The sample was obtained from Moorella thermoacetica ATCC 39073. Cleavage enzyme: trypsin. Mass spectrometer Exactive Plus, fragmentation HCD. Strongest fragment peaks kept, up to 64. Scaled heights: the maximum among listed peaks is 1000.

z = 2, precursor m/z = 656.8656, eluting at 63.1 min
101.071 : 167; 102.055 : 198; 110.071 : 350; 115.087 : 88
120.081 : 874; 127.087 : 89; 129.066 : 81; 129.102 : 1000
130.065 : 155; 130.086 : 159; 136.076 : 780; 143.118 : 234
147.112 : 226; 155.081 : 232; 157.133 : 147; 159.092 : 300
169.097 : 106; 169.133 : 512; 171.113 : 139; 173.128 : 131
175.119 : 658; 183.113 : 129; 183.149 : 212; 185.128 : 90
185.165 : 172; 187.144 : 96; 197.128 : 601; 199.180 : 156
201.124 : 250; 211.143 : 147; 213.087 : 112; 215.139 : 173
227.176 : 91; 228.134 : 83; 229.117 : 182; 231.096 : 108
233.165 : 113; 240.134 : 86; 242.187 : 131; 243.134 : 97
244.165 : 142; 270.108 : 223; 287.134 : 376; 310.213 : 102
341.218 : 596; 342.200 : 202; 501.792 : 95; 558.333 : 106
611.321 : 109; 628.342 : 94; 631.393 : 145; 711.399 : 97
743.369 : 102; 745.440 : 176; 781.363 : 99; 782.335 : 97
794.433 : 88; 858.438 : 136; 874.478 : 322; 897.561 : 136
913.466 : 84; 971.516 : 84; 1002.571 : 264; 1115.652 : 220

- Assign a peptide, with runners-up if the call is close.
  LDLLM[+15.9949]EIQPPK
P(correct): 0.99

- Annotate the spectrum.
  Imm-Q (101.071) | Imm-E (102.055) | y1-H2O+ (129.102) | y1-NH3+ (130.086) | y1+ (147.112) | a2+ (201.124) | b2+ (229.117) | y2+ (244.165) | y3+ (341.218) | b3+ (342.200) | y6+ (711.399) | y7-CH4SO+ (794.433) | y7+ (858.438) | y8+ (971.516)